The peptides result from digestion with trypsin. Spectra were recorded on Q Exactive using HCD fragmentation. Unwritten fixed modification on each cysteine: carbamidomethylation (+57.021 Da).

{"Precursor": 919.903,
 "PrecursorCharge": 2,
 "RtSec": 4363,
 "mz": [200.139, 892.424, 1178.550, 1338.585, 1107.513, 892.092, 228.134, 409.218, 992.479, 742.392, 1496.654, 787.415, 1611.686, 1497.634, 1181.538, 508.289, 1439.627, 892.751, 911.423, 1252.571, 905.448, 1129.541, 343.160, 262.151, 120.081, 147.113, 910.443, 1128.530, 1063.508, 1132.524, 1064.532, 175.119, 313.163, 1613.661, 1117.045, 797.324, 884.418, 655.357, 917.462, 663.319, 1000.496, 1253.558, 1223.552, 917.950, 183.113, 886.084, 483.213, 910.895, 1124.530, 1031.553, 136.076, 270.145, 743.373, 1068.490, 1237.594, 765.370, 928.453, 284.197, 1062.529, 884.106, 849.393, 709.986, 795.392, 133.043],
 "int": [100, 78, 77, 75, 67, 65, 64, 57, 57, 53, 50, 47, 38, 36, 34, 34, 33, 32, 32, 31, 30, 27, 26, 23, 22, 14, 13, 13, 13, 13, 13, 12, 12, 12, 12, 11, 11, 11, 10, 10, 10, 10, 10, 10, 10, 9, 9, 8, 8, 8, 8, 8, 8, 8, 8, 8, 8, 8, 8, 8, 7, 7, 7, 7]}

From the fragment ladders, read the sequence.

The uncharged mass of the precursor at m/z 919.903 (2+) is 1837.791 Da.

Reading from the C-terminal end, the y series starts at water plus a proton (19.018):
y1 175.119: +156.101 = R
y2 262.151: +87.032 = S
y3 409.218: +147.067 = F
y4 508.289: +99.071 = V
y5 655.357: +147.068 = F
y6 742.392: +87.035 = S
y7 905.448: +163.056 = Y
y8 992.479: +87.031 = S
y9 1107.513: +115.034 = D
y10 1178.550: +71.037 = A
y11 1338.585: +160.035 = C(+57.02)
y12 1439.627: +101.042 = T
y13 1496.654: +57.027 = G
y14 1611.686: +115.032 = D
MH+ - last y ion: 227.11 = possibly L/I + N, or Q + V

The b series goes from the N-terminus, and its starting value is a proton (1.007):
b2 228.134: +227.127 = possibly A + R, or L/I + N, or Q + V
b3 343.160: +115.026 = D

Sequence with mass gaps: {227.127}DGTCADSYSFVFSR.

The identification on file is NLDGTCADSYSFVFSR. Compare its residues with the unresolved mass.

The gap of 227.127 is NL, calculated 227.127.
Whole peptide: calculated 1837.794 Da, measured 1837.791.

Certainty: confident
Peak annotations: 120.081 = imm(F), 133.043 = imm(C(cam)), 136.076 = imm(Y), 175.119 = y1, 200.139 = a2, 228.134 = b2, 262.151 = y2, 343.160 = b3, 409.218 = y3, 483.213 = b5-H2O, 508.289 = y4, 655.357 = y5, 742.392 = y6, 797.324 = y14-H2O(2+), 905.448 = y7, 910.895 = parent-H2O(2+), 992.479 = y8, 1107.513 = y9, 1178.550 = y10, 1338.585 = y11, 1439.627 = y12, 1496.654 = y13, 1611.686 = y14